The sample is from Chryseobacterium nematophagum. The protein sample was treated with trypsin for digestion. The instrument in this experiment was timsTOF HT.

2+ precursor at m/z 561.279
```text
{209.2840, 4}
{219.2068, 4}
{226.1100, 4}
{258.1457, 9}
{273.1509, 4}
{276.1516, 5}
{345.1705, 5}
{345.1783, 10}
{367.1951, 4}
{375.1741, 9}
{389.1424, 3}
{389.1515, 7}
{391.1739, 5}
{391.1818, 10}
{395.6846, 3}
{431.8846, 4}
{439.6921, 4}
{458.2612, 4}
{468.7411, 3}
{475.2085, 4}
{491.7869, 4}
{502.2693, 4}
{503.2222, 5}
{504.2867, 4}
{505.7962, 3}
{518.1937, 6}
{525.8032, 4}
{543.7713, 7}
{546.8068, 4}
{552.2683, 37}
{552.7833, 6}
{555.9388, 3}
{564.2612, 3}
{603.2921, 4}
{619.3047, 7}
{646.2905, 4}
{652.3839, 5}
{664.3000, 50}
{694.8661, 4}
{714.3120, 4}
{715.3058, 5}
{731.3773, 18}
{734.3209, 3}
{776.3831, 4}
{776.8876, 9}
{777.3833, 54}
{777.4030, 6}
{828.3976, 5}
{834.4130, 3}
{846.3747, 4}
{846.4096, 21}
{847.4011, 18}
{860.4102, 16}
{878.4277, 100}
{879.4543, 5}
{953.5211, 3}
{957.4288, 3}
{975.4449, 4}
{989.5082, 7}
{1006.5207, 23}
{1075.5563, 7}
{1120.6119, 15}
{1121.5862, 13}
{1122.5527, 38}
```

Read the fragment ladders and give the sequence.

Precursor neutral mass is 1120.543 Da (m/z 561.279, charge state 2+).

y ions: C-terminus first, starting mass water plus a proton (19.018):
y2 276.1516: +257.1338 = possibly A + W, or E + K, or R + T (order not shown)
y3 391.1818: +115.0302 = D
y5 664.3000: +273.1182 = possibly C(+57.02) + L/I, or S + W (order not shown)
y6 777.3833: +113.0833 = L/I
y7 878.4277: +101.0444 = T
y8 1006.5207: +128.0930 = K
Spacing between the final y ion and MH+: 115.03 = D

Take a proton (1.007) as the start and read the b series from the N-terminus:
b? 345.1783: +344.1710 = a gap, not read here
b? 458.2612: +113.0829 = L/I
b? 731.3773: +273.1161 = possibly C(+57.02) + L/I, or S + W (order not shown)
b? 846.4096: +115.0323 = D
b? 975.4449: +129.0353 = E
Beyond the last b ion, up to the whole peptide (MH+, less water): 128.10 = K

What the steps support is DKTL<gap 273.1161>DEK; they leave the rest open. Each L may be isoleucine.

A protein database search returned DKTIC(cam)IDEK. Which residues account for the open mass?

273.1161: C(cam)I, 273.115 by calculation
The whole peptide comes to 1120.543 Da, against 1120.543 measured.

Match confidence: 99%
Peaks accounted for:
258.1457	y2-H2O
276.1516	y2
345.1783	b3
389.1515	int. C(cam)ID
391.1818	y3
458.2612	b4
518.1937	int. C(cam)IDE
552.2683	p-H2O++
646.2905	y5-H2O
664.3000	y5
731.3773	b6
777.3833	y6
828.3976	b7-H2O
846.4096	b7
860.4102	y7-H2O
878.4277	y7
957.4288	b8-H2O
975.4449	b8
989.5082	y8-NH3
1006.5207	y8